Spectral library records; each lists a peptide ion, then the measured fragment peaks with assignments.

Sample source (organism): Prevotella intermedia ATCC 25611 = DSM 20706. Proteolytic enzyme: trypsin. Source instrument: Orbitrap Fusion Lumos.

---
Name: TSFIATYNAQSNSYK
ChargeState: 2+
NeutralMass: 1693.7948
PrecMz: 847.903
peak_list:
  110.07: 0.10
  120.08: 0.85  # imm(F)
  129.10: 0.29  # y1-H2O
  136.08: 0.19  # imm(Y)
  147.11: 0.07  # y1
  161.09: 0.07  # a2
  175.09: 0.06
  175.12: 0.13
  178.25: 0.17
  189.09: 0.11  # b2
  230.99: 0.07
  233.16: 0.24  # int(FI-CO)
  239.15: 0.07
  256.94: 0.08
  261.16: 0.14  # int(FI)
  283.45: 0.07
  291.79: 0.08
  298.73: 0.08
  310.18: 0.09  # y2
  318.14: 1.00  # b3-H2O
  336.15: 0.50  # b3
  421.24: 0.09  # a4
  449.24: 0.07  # b4
  494.22: 0.08  # y4-NH3
  511.25: 0.09  # y4
  517.27: 0.13
  598.28: 0.23  # y5
  726.34: 0.16  # y6
  797.38: 0.23  # y7
  911.42: 0.37  # y8
  987.46: 0.08
  1074.48: 0.33  # y9
  1157.54: 0.09
  1158.50: 0.10  # y10-NH3
  1175.53: 0.63  # y10
  1228.55: 0.19  # y11-H2O
  1229.55: 0.24  # y11-H2O M+1
  1246.57: 0.77  # y11
  1345.53: 0.09
  1359.64: 0.17
Est. probability: 99%